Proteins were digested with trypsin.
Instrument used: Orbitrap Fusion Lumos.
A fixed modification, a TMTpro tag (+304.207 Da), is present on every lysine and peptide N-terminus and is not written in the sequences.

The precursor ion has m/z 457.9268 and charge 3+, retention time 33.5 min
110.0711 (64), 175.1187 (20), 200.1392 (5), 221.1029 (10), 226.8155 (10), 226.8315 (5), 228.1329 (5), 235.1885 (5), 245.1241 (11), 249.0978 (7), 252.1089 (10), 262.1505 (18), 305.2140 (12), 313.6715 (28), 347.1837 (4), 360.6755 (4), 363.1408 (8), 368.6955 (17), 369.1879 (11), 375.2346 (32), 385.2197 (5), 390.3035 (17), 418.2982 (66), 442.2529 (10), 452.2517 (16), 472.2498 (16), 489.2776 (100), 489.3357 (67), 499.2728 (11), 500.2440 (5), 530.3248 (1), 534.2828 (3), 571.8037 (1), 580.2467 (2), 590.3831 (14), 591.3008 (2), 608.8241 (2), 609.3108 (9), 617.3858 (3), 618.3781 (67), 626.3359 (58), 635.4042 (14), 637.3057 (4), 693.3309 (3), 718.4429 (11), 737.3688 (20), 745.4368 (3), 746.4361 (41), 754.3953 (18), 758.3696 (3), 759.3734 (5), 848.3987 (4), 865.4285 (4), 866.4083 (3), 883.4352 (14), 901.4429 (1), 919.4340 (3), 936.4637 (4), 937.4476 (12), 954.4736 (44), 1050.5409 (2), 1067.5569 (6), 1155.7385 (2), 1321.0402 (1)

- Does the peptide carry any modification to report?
  No modifications to list.

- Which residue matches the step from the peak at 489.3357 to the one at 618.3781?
  Gap of 129.0424 observed, consistent with residue mass 129.0426 for glutamate (E).

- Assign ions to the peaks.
  175.1187 = y1, 262.1505 = y2, 375.2346 = y3, 489.2776 = y4, 626.3359 = y5, 313.6715 = y5^2, 754.3953 = y6, 883.4352 = y7, 954.4736 = y8, 418.2982 = b1, 489.3357 = b2, 618.3781 = b3, 746.4361 = b4, 442.2529 = b5^2, 499.2728 = b6^2, 245.1241 = y2-17, 472.2498 = y4-17, 609.3108 = y5-17, 737.3688 = y6-17, 368.6955 = y6-18^2, 369.1879 = y6-17^2, 865.4285 = y7-18, 866.4083 = y7-17, 936.4637 = y8-18, 937.4476 = y8-17, 390.3035 = a1, 590.3831 = a3, 718.4429 = a4, 452.2517 = p-17^3, 200.1392 = int NI-28, 228.1329 = int NI, 252.1089 = int HN, 110.0711 = H immonium, 305.2140 = intact tag

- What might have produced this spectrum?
  IAEQHNISR
Est. probability: 99%